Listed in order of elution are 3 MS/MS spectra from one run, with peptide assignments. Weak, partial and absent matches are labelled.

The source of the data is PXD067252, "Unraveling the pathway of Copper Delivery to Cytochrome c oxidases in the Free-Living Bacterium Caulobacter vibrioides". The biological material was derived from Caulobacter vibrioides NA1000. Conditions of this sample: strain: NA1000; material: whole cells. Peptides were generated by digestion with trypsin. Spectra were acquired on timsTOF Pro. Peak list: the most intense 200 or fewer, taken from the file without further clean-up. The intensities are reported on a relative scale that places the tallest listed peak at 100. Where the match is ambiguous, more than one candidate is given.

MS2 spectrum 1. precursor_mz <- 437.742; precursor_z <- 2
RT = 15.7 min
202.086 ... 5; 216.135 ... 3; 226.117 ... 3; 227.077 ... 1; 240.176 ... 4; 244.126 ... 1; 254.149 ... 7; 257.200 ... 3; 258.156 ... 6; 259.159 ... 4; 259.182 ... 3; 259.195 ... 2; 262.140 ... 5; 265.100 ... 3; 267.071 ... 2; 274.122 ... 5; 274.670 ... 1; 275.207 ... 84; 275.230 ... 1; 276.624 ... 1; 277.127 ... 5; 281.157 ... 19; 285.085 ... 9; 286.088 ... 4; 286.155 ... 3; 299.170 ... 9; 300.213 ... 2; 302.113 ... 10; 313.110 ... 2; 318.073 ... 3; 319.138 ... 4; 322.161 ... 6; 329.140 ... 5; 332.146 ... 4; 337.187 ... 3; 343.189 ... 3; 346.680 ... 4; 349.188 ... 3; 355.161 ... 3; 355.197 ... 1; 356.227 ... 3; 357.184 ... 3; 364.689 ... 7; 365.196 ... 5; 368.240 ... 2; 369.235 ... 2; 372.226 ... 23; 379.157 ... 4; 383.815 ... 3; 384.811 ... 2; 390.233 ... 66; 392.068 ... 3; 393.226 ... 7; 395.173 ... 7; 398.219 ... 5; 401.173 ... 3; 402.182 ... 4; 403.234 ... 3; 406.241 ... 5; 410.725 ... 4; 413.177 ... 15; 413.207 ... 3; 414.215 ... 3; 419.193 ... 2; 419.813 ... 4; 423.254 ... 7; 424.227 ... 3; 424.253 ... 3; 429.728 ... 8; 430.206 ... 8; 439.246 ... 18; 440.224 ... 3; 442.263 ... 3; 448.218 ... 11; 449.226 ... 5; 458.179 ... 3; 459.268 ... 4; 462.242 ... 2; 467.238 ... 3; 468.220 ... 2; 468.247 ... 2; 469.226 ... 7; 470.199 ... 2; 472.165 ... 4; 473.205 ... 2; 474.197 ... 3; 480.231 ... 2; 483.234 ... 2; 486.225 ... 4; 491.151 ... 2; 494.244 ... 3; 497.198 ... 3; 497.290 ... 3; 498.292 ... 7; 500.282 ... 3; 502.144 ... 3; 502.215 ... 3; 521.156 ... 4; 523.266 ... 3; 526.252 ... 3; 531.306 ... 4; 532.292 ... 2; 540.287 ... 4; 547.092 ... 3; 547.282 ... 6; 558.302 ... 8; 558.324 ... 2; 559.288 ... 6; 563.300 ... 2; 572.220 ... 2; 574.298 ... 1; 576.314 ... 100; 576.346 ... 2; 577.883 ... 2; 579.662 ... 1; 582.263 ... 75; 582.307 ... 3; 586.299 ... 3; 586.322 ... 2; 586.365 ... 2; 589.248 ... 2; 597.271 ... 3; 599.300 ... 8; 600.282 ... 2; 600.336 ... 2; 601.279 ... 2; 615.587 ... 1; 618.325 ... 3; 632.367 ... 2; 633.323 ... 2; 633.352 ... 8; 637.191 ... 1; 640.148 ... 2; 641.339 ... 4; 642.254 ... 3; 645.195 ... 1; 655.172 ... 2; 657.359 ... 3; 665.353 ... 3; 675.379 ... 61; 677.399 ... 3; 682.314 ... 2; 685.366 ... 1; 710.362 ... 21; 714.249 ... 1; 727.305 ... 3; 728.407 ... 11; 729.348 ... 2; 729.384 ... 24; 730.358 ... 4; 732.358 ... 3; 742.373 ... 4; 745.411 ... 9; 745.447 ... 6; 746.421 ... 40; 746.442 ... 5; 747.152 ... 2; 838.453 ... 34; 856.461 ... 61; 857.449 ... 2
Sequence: QAVWDKK (prob. 99%)
Formula: C40H63N11O11 | Bonds covered: 6 of 6 | Organism: Caulobacter vibrioides
Peak annotations: [(275.207, "y2"), (390.233, "y3"), (576.314, "y4"), (675.379, "y5"), (746.421, "y6"), (299.170, "b3"), (600.282, "b5"), (364.689, "b6 2+"), (372.226, "y3-H2O"), (558.302, "y4-H2O"), (559.288, "y4-NH3"), (728.407, "y6-H2O"), (729.384, "y6-NH3"), (365.196, "y6-NH3 2+"), (281.157, "b3-H2O"), (467.238, "b4-H2O"), (468.220, "b4-NH3"), (582.263, "b5-H2O"), (710.362, "b6-H2O"), (216.135, "int. DK-CO"), (244.126, "int. DK"), (286.155, "int. VW"), (302.113, "int. WD"), (430.206, "int. WDK")]

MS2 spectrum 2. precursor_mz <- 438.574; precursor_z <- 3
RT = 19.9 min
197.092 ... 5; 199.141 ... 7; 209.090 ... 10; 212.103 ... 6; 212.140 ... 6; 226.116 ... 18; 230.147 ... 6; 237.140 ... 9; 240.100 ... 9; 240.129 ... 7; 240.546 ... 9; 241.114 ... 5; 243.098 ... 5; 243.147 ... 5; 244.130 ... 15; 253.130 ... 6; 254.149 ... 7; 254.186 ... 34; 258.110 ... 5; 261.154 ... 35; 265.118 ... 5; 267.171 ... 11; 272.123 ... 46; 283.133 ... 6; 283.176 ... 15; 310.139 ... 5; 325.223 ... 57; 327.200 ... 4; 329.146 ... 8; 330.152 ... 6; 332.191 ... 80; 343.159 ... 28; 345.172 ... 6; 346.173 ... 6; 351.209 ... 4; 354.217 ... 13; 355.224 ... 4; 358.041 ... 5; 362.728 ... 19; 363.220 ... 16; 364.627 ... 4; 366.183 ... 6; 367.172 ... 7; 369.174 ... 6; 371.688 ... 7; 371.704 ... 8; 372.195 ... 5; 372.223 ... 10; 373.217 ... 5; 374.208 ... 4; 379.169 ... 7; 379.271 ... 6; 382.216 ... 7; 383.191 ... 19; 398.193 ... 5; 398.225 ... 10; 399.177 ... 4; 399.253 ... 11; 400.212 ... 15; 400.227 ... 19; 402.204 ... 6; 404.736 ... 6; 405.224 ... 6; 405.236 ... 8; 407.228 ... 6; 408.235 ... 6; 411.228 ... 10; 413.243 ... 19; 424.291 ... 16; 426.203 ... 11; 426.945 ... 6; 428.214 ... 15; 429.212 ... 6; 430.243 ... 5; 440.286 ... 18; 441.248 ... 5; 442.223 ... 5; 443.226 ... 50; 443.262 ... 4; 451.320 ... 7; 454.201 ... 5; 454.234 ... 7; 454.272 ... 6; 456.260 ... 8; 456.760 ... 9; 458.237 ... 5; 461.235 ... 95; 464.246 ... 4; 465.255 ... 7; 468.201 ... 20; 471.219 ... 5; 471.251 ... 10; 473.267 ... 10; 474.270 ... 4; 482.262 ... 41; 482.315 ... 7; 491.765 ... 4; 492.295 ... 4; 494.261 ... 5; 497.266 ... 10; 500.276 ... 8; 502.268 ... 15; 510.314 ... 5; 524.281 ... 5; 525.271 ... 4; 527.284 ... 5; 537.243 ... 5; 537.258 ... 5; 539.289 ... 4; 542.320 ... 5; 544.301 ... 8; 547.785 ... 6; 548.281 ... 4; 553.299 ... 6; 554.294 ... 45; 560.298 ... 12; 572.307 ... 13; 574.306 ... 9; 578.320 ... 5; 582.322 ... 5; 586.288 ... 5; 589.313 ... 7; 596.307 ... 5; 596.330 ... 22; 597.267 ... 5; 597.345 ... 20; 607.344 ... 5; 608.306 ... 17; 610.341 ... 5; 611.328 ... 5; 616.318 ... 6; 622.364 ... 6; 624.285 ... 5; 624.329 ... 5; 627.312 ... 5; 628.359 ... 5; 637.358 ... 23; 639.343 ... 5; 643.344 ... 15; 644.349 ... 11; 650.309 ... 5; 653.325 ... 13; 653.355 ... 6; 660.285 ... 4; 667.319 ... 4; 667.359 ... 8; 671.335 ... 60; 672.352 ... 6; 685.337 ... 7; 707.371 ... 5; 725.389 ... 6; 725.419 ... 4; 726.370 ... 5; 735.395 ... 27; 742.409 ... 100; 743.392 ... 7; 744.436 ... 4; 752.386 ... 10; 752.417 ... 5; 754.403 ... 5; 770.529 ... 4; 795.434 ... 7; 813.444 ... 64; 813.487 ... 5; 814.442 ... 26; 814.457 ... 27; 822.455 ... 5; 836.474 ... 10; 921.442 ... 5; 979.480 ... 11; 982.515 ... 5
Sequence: TKDGVAVT(-h2o)VEAGGK (prob. 90%)
Formula: C56H96N16O20 | Bonds covered: 10 of 13 | Organism: Caulobacter vibrioides
Peak annotations: [(261.154, "y3"), (332.191, "y4"), (461.235, "y5"), (560.298, "y6"), (643.344, "y7"), (742.409, "y8"), (371.704, "y8 2+"), (813.444, "y9"), (407.228, "y9 2+"), (456.760, "y10 2+"), (230.147, "b2"), (345.172, "b3"), (402.204, "b4"), (572.307, "b6"), (754.403, "b8"), (982.515, "b10"), (491.765, "b10 2+"), (527.284, "b11 2+"), (244.130, "y3-NH3"), (443.226, "y5-H2O"), (725.389, "y8-NH3"), (795.434, "y9-H2O"), (398.225, "y9-H2O 2+"), (212.140, "b2-H2O"), (554.294, "b6-H2O"), (653.355, "b7-H2O"), (254.149, "int. AVT(-h2o)"), (258.110, "int. EAG"), (272.123, "int. DGV"), (327.200, "int. GVAV"), (343.159, "int. DGVA"), (383.191, "int. T(-h2o)VEA"), (644.349, "y7 iso1"), (814.442, "y9 iso1")]

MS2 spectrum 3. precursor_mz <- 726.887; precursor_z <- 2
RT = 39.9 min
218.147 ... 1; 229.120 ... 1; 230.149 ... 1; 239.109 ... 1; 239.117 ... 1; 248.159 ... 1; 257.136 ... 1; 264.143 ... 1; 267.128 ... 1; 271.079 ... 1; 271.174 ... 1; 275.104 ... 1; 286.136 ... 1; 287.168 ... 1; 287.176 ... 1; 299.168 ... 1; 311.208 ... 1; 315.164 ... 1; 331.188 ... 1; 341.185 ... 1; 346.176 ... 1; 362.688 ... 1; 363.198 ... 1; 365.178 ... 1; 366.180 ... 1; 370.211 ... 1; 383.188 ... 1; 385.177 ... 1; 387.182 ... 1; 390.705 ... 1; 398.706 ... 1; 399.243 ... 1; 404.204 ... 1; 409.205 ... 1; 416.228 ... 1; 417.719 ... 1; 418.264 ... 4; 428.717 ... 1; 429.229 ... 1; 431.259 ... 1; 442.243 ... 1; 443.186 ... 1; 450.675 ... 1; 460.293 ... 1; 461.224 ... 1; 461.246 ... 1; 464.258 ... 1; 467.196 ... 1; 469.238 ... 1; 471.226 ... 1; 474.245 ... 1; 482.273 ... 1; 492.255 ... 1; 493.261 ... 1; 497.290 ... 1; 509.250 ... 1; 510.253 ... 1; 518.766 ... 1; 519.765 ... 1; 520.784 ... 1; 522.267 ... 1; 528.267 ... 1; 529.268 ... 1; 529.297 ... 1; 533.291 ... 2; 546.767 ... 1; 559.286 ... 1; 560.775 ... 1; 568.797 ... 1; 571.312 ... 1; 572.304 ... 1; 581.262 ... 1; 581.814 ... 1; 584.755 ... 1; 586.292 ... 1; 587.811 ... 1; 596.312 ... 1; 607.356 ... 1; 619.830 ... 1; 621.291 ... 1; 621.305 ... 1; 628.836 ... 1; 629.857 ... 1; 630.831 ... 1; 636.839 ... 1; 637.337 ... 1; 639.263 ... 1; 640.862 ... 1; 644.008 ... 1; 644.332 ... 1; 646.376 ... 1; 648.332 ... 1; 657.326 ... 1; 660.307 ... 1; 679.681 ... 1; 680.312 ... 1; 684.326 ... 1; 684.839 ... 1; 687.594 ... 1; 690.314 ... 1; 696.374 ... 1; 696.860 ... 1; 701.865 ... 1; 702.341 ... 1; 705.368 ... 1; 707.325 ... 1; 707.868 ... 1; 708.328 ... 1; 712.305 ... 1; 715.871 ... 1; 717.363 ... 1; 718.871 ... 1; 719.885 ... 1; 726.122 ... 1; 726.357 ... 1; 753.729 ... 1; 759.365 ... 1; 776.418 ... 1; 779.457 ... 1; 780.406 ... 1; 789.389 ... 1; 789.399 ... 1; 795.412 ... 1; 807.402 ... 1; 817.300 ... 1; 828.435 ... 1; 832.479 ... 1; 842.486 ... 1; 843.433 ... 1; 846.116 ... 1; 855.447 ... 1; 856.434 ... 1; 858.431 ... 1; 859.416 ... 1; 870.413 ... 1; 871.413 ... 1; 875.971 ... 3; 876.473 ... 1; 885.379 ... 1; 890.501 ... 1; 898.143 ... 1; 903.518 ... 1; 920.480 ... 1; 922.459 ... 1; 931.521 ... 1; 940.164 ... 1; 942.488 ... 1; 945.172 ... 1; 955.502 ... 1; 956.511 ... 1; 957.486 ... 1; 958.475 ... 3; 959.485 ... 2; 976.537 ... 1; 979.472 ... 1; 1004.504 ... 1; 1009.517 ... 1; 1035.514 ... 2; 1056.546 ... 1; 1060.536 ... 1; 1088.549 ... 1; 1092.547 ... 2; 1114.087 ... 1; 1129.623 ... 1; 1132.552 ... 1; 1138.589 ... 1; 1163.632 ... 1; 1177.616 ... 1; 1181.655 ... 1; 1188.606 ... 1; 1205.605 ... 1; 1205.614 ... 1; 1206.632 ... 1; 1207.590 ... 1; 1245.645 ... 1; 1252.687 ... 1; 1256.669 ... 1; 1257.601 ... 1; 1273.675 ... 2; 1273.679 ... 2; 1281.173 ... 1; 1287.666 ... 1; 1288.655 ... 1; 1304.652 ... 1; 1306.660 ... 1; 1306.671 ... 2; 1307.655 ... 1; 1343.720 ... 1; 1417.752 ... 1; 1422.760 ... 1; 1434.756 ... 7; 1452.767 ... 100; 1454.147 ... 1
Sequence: HT(-h2o)ASLESVLDGLTK (prob. 20%); or HTAS(-h2o)LESVLDGLTK (prob. 10%); or HTASLE(-h2o)SVLDGLTK (prob. 5%)
Peak annotations (first sequence): [(248.159, "y2"), (418.264, "y4"), (533.291, "y5"), (646.376, "y6"), (832.479, "y8"), (492.255, "b5"), (621.305, "b6"), (708.328, "b7"), (807.402, "b8"), (404.204, "b8 2+"), (920.480, "b9"), (1035.514, "b10"), (1092.547, "b11"), (546.767, "b11 2+"), (1205.614, "b12"), (1306.671, "b13"), (230.149, "y2-H2O"), (529.297, "y10-NH3 2+"), (474.245, "b5-H2O"), (690.314, "b7-H2O"), (789.389, "b8-H2O"), (509.250, "b10-H2O 2+"), (1288.655, "b13-H2O"), (264.143, "a3"), (1177.616, "a12"), (1452.767, "precursor"), (493.261, "b5 iso1")]